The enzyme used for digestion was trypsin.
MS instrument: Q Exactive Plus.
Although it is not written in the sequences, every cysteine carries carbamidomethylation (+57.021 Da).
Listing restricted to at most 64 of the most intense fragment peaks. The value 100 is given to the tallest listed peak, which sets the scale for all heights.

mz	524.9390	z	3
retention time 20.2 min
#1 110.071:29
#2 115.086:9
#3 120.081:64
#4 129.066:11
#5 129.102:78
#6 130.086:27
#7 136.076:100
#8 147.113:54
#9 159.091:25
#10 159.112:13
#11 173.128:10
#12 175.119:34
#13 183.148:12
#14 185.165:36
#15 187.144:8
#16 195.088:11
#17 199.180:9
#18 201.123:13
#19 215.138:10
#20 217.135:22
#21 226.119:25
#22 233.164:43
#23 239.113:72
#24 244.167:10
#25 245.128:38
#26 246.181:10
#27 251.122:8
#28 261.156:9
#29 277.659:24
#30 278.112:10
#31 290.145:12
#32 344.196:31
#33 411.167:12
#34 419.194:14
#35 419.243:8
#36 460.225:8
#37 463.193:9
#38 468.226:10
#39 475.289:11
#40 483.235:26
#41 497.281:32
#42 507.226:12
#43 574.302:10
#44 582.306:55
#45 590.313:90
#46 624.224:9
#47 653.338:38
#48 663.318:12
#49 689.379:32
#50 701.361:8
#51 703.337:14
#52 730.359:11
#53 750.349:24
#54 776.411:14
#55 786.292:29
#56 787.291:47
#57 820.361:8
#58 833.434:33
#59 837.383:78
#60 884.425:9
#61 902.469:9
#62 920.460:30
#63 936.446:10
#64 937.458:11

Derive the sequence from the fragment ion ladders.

Precursor (3+) at m/z 524.9390: neutral mass 1571.795 Da.

From a start of water plus a proton (19.018), the y ions read from the C-terminal end:
y1 147.113: +128.095 = K
y2 246.181: +99.068 = V
y4 475.289: +229.108 = a gap consistent with Q + T
y5 590.313: +115.024 = D
y6 689.379: +99.066 = V
y7 776.411: +87.032 = S
y8 833.434: +57.023 = G
y9 920.460: +87.026 = S
Intact peptide (MH+) less the final y ion: 652.34 = residues not identified by this step

The b ions, taken from the N-terminus, build up from a proton (1.007):
b2 239.113: +238.106 = a gap consistent with H + T
b4 483.235: +244.122 = a gap consistent with F + P, or L/I + M
b5 582.306: +99.071 = V
b6 653.338: +71.032 = A
b? 884.425: +231.087 = a gap consistent with A + C(+57.02)

These singly charged ions give only part of the sequence: {238.106}{244.122}VASGSVD{229.108}VK.

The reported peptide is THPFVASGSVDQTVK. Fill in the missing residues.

Gap 238.106 -> TH (238.107)
Gap 244.122 -> PF (244.121)
Gap 229.108 -> QT (229.106)
The peptide's calculated mass is 1571.794 Da.

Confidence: confident
Annotated peaks:
  110.071 imm H
  120.081 imm F
  129.102 y1-18
  130.086 y1-17
  147.113 y1
  239.113 b2
  246.181 y2
  344.196 int(PFV)
  475.289 y4
  483.235 b4
  582.306 b5
  590.313 y5
  653.338 b6
  689.379 y6
  776.411 y7
  833.434 y8
  884.425 b9
  920.460 y9